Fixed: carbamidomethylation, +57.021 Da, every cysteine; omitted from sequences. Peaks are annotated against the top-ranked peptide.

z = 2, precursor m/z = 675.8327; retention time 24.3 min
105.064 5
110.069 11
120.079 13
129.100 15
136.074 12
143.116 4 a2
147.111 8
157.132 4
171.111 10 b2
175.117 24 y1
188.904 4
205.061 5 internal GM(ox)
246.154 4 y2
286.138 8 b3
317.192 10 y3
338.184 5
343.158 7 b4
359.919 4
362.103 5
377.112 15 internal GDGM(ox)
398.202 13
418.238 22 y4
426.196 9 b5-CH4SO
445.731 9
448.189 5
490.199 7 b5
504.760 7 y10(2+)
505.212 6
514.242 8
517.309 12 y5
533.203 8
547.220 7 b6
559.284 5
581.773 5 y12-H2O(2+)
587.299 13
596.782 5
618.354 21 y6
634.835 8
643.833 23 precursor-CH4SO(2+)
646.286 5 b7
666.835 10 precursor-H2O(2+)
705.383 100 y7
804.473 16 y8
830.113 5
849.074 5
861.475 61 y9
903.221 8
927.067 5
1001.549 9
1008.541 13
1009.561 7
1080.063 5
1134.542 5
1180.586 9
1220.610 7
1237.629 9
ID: LGDGM(ox)GVSTVTAAR (near certain, 99%)
PTMs: oxidation on M5
Molecular formula: C54H95N17O21S
Precursor error: -7.4 ppm
Backbone bonds with an ion: 12 of 13
Observed mass: 1349.651 Da

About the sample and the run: The sample was prepared from Homo sapiens. Fragmentation method: HCD.